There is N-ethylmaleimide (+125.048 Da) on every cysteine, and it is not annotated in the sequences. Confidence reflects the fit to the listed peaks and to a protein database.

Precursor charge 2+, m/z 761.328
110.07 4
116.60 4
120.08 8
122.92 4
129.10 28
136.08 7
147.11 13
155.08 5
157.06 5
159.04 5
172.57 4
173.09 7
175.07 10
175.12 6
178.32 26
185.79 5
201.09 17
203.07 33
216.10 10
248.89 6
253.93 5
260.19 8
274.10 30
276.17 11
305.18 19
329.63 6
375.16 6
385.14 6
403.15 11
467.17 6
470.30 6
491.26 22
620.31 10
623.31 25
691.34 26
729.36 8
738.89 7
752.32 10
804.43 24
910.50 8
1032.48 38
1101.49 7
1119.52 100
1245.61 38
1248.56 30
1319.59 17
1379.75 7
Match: SDAESCLAEWGTK
Reliability: 0.99
Alternative assignments: none
Modified residues: only the fixed ones
Cleavages seen: 10 of 12
Residues the ladder does not order: S1-D2, G11-T12
Peak annotations:
y(1) 147.11
y(3) 305.18
y(4) 491.26
y(5) 620.31
y(6) 691.34
y(7) 804.43
y(8) 1032.48
y(9) 1119.52
y(10) 1248.56
y(11) 1319.59
b(2) 203.07
b(3) 274.10
b(4) 403.15
y(1)-18 129.10
y(9)-18 1101.49
b(4)-18 385.14
a(2) 175.07
p-18^2+ 752.32
internal-AE-28 173.09
internal-AE 201.09

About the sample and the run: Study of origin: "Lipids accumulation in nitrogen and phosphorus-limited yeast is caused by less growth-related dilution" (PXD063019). Species listed for the study: Yarrowia lipolytica and Rhodotorula toruloides. Sample conditions: strain: IFO0880; material: cells; method: label-free data-dependent acquisition, Orbitrap Fusion Lumos. Proteolysis: trypsin. MS/MS fragmentation: HCD.